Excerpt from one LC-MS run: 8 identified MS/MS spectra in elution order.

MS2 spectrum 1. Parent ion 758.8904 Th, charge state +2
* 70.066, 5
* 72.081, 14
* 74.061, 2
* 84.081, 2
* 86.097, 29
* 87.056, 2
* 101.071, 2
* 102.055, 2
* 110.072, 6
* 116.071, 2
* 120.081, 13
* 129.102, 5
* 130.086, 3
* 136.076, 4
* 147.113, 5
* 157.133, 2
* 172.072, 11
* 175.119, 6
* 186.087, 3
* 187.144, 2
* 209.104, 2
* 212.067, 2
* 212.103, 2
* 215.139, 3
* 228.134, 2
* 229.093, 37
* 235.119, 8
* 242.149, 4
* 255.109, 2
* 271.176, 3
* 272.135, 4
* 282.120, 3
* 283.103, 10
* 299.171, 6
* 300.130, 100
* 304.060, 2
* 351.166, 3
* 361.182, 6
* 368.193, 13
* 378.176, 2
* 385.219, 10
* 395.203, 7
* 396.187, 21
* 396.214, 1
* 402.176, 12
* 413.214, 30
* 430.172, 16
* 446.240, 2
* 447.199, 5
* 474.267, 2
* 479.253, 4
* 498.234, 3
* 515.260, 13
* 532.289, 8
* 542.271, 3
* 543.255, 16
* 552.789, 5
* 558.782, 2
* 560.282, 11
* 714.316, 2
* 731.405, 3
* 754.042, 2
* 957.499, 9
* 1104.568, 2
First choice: NGGAIFPEGTVLGER, 99%
Error: -1.3 ppm
Organism: Cryptococcus neoformans
Peak assignments: 300.130 (b4), 229.093 (b3), 413.214 (b5), 86.097 (imm L/I), 396.187 (b5-17), 543.255 (b6-17), 72.081 (imm V), 120.081 (imm F), 172.072 (b2), 560.282 (b6), 283.103 (b4-17), 385.219 (a5), 957.499 (y9), 532.289 (a6), 395.203 (b5-18), 299.171 (GGAI internal), 175.119 (y1), 361.182 (y3), 70.066 (imm P), 552.789 (y10^2), 479.253 (y9^2), 272.135 (a4), 242.149 (GAI internal), 542.271 (b6-18), 186.087 (GGA internal), 731.405 (y7), 282.120 (b4-18), 474.267 (y4), 87.056 (a1), 212.067 (b3-17), 74.061 (imm T), 102.055 (imm E), 1104.568 (y10)

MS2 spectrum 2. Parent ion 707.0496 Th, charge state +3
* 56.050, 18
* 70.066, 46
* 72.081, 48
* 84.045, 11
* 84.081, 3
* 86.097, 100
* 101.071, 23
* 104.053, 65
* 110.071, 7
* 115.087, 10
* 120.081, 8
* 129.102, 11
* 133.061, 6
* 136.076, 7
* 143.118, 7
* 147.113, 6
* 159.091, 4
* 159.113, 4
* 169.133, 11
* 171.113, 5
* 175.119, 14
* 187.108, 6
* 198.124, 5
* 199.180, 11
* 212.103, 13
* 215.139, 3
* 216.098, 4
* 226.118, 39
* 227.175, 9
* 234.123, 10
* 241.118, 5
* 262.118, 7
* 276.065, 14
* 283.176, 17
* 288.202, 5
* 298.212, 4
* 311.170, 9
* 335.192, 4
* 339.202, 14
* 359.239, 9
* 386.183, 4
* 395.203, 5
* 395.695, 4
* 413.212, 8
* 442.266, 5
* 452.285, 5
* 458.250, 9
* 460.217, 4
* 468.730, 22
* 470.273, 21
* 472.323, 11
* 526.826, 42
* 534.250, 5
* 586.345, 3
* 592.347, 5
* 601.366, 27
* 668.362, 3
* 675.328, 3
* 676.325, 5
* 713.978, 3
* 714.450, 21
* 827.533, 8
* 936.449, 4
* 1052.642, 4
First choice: GLSHPTSQQMPQLIEIAIR, 99%
Error: +0.7 ppm
Organism: Cryptococcus neoformans
Peak assignments: 86.097 (imm L/I), 104.053 (imm M), 70.066 (imm P), 526.826 (y9^2), 226.118 (PQ internal), 601.366 (y5), 101.071 (imm Q), 468.730 (b9^2), 714.450 (y6), 175.119 (y1), 339.202 (PQL internal), 84.045 (imm E-18), 472.323 (y4), 199.180 (LI-28 internal), 359.239 (y3), 227.175 (LI internal), 827.533 (y7), 110.071 (imm H), 143.118 (a2), 395.203 (b4), 171.113 (b2), 592.347 (y10^2), 452.285 (PQLI internal), 534.250 (b10^2), 288.202 (y2), 198.124 (PQ-28 internal), 936.449 (b9), 460.217 (b9-17^2), 1052.642 (y9), 395.695 (b8-18^2), 298.212 (IAI internal), 216.098 (SQ internal)

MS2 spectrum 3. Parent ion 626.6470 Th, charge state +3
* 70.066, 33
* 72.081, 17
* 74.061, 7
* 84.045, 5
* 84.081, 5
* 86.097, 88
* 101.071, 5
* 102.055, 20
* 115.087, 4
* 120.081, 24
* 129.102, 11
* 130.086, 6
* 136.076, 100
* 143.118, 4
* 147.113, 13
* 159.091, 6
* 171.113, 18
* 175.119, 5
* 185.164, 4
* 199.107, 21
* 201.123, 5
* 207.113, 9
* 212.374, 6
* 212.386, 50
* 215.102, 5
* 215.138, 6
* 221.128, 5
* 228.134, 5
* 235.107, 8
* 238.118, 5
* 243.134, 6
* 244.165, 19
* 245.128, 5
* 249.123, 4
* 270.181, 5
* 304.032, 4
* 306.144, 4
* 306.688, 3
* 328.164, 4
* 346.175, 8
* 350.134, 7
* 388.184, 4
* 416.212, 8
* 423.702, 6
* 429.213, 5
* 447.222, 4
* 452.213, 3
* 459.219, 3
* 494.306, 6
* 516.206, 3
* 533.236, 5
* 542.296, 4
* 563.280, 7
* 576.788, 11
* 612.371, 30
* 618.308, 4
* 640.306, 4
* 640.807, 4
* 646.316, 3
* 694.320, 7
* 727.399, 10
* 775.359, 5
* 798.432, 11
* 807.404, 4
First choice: QGAFELEAAYADPASLPK, 90%
Error: -0.8 ppm
Organism: Cryptococcus neoformans
Peak assignments: 136.076 (imm Y), 86.097 (imm L/I), 70.066 (imm P), 612.371 (y6), 120.081 (imm F), 102.055 (imm E), 244.165 (y2), 147.113 (y1), 798.432 (y8), 129.102 (y1-18), 727.399 (y7), 207.113 (AY-28 internal), 235.107 (AY internal), 74.061 (y1^2), 350.134 (YAD internal), 243.134 (EL internal), 130.086 (y1-17), 215.138 (EL-28 internal), 84.045 (imm E-18), 84.081 (imm K-17), 775.359 (b7), 201.123 (SL internal), 533.236 (b5), 101.071 (a1), 306.144 (AAY internal), 646.316 (b6), 306.688 (y6^2), 516.206 (b5-17)
Likely interfering peptide: TPFTIMFGPDK (2+, m/z 627.32): 199.107 (b2), 346.175 (b3), 416.212 (y4), 447.222 (b4), 563.280 (y5), 694.320 (y6), 807.404 (y7)

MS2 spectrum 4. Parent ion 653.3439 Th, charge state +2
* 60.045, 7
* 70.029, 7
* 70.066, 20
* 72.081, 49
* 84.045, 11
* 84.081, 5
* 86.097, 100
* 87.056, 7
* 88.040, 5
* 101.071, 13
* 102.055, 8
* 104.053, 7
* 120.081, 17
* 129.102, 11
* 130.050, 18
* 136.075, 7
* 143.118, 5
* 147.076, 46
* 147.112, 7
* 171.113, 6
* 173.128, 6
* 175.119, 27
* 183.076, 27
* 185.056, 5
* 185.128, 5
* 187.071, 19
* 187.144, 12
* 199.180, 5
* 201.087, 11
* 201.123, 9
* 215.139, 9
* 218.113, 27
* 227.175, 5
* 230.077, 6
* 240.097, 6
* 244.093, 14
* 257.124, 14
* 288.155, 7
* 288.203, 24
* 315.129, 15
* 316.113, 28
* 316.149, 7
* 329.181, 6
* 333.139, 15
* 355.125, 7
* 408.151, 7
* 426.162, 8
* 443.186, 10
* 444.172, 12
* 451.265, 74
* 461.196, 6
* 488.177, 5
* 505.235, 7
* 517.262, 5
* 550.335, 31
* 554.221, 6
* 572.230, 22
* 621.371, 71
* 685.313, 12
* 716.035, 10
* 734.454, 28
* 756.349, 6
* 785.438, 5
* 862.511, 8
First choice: (ac)-SADQQIAVYLR, 99%
Error: +0.6 ppm
Organism: Cryptococcus neoformans
Peak assignments: 86.097 (imm L/I), 451.265 (y3), 621.371 (y5), 72.081 (imm V), 550.335 (y4), 316.113 (b3), 734.454 (y6), 183.076 (b2-18), 175.119 (y1), 288.203 (y2), 572.230 (b5), 187.071 (AD internal), 130.050 (b1), 315.129 (ADQ internal), 244.093 (DQ internal), 257.124 (QQ internal), 101.071 (imm Q), 685.313 (b6), 444.172 (b4), 84.045 (imm Q-17), 201.087 (b2), 443.186 (ADQQ internal), 426.162 (b4-18), 862.511 (y7), 102.055 (a1), 136.075 (imm Y), 60.045 (imm S), 756.349 (b7), 554.221 (b5-18), 171.113 (AV internal), 143.118 (AV-28 internal), 88.040 (imm D), 185.128 (IA internal)

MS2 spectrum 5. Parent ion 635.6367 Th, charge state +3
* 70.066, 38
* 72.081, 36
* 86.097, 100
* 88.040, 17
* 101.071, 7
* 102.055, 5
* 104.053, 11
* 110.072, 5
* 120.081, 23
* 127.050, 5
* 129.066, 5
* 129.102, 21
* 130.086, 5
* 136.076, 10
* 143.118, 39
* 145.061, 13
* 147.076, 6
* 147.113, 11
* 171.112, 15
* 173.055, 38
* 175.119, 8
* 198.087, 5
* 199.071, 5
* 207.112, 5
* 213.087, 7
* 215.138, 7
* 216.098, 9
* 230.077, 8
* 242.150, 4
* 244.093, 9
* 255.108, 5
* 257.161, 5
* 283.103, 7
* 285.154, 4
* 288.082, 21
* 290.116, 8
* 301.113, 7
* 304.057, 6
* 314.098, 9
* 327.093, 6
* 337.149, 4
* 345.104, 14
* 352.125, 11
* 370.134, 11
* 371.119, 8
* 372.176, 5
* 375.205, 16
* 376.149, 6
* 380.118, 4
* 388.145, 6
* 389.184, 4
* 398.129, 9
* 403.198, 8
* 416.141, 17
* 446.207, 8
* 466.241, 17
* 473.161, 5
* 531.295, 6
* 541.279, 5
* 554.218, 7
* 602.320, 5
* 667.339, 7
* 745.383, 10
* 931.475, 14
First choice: DGDGAGVMTGIPHDFFIR, 90%
Error: -0.2 ppm
Organism: Cryptococcus neoformans
Peak assignments: 86.097 (imm L/I), 143.118 (GI-28 internal), 173.055 (b2), 70.066 (imm P), 72.081 (imm V), 120.081 (imm F), 288.082 (b3), 416.141 (b5), 88.040 (a1), 466.241 (y7^2), 171.112 (GI internal), 345.104 (b4), 931.475 (y7), 145.061 (a2), 104.053 (imm M), 745.383 (y13^2), 244.093 (DGA internal), 398.129 (b5-18), 403.198 (MTGI internal), 175.119 (y1), 230.077 (GDG internal), 290.116 (MTG internal), 667.339 (y11^2), 554.218 (b7-18), 101.071 (GA-28 internal), 301.113 (GDGA internal), 327.093 (b4-18), 388.145 (a5), 129.066 (GA internal), 110.072 (imm H), 473.161 (b6), 389.184 (GVMT internal), 285.154 (GAGV internal)

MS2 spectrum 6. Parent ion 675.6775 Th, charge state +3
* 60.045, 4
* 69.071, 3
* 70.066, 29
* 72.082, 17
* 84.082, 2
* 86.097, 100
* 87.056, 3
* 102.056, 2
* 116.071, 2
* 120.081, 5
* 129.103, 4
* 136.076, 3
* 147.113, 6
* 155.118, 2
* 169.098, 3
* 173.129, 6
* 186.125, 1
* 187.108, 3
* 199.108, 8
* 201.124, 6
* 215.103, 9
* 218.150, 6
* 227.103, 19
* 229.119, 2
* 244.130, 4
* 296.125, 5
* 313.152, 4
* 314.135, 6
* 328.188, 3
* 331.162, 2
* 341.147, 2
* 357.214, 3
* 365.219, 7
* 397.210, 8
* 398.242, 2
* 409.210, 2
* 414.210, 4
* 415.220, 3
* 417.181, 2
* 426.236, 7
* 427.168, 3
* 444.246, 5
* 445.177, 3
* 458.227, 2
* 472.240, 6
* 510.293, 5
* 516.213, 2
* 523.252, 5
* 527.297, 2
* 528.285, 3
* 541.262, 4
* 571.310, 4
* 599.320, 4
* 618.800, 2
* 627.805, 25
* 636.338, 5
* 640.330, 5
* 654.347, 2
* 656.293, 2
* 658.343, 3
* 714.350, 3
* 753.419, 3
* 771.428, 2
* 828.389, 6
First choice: VDISGVSIPESINDAYFAK, 99%
Error: +0.2 ppm
Organism: Cryptococcus neoformans
Peak assignments: 86.097 (imm L/I), 70.066 (imm P), 627.805 (y11^2), 227.103 (PE internal), 72.082 (imm V), 215.103 (b2), 397.210 (b4-18), 199.108 (PE-28 internal), 365.219 (y3), 147.113 (y1), 828.389 (y7), 472.240 (b5), 314.135 (PES internal), 201.124 (y2-17), 218.150 (y2), 120.081 (imm F), 296.125 (PES-18 internal), 444.246 (a5), 640.330 (b7-18), 571.310 (b6), 541.262 (PESIN internal), 599.320 (y5), 129.103 (y1-18), 60.045 (imm S), 244.130 (SGV internal), 714.350 (y6), 415.220 (b4), 187.108 (a2), 658.343 (b7), 753.419 (b8-18), 528.285 (y4), 328.188 (b3), 357.214 (ISGV internal), 87.056 (imm N), 136.076 (imm Y), 618.800 (y11-18^2), 771.428 (b8), 229.119 (DI internal), 331.162 (SGVS internal), 102.056 (imm E), 656.293 (PESIND internal), 84.082 (imm K-17)

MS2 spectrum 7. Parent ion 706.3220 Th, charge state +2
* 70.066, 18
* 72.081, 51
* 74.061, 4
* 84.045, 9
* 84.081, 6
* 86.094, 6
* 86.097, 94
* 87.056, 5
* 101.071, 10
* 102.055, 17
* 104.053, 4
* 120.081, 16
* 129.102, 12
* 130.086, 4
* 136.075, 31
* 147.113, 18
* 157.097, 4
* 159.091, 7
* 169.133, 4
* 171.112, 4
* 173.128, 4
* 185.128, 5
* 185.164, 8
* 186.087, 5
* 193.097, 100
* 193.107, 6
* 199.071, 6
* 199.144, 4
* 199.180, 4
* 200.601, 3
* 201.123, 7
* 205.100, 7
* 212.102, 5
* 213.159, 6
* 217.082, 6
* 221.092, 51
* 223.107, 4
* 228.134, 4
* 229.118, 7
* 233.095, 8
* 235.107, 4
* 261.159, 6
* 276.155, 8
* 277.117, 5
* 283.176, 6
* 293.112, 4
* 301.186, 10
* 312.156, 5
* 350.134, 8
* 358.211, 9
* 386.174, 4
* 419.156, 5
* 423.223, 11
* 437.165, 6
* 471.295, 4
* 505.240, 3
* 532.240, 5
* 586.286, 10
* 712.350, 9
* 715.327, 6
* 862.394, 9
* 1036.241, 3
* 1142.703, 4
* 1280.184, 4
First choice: GYESLFEYFEK, 99%
Error: -3.5 ppm
Organism: Cryptococcus neoformans
Peak assignments: 193.097 (a2), 86.097 (imm L/I), 221.092 (b2), 136.075 (imm Y), 147.113 (y1), 102.055 (imm E), 120.081 (imm F), 129.102 (y1-18), 423.223 (y3), 586.286 (y4), 84.045 (imm E-18), 862.394 (y6), 350.134 (b3), 276.155 (y2), 201.123 (SL internal), 715.327 (y5), 199.071 (ES-18 internal), 437.165 (b4), 261.159 (LF internal), 217.082 (ES internal), 84.081 (imm K-17), 277.117 (FE internal), 419.156 (b4-18), 532.240 (b5-18), 130.086 (y1-17), 293.112 (YE internal), 173.128 (SL-28 internal)

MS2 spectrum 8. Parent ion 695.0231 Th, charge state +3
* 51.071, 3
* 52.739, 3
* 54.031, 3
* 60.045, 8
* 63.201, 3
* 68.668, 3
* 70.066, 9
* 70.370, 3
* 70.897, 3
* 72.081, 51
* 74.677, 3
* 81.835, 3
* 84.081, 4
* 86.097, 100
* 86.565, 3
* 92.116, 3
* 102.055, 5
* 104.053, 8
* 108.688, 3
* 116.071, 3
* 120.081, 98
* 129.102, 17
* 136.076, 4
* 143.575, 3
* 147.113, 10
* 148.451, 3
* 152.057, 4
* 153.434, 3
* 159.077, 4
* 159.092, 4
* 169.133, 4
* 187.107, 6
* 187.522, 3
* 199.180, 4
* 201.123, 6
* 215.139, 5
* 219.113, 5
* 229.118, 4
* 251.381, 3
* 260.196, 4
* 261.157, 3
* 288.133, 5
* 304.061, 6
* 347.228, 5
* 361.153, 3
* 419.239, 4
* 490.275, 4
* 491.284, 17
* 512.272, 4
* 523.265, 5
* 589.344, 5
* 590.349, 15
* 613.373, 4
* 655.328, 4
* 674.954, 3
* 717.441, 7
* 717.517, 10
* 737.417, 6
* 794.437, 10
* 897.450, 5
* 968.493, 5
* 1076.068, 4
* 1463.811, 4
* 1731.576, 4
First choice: VMSHLSELFASSGFVGSSLK, 99%
Error: +0.9 ppm
Organism: Cryptococcus neoformans
Peak assignments: 86.097 (imm L/I), 120.081 (imm F), 72.081 (imm V), 491.284 (y5), 129.102 (y1-18), 590.349 (y6), 794.437 (y8), 147.113 (y1), 60.045 (imm S), 104.053 (imm M), 737.417 (y7), 201.123 (LS internal), 968.493 (y10), 347.228 (y3), 897.450 (b8), 102.055 (imm E), 219.113 (FA internal), 655.328 (b6), 84.081 (imm K-17), 260.196 (y2), 159.077 (AS internal), 261.157 (LF internal)

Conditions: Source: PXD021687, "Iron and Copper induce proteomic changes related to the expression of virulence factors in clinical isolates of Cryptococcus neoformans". The sample analysed here came from Cryptococcus neoformans VNI. The study asks how combined iron and copper exposure changes the cytoplasmic proteome of two clinical isolates of Cryptococcus neoformans var. grubii VNI with high and low pathogenicity. Each isolate was grown in minimal medium with or without 50 µM iron plus 500 µM copper, in four biological replicates, and the conditions were compared by label-free quantitative proteomics. Experimental condition: strain: clinical isolate 2807 (VNI); material: cytoplasmic protein extract of yeast cells; medium: minimal medium. Cleavage enzyme: trypsin. Mass spectrometer: Q Exactive HF.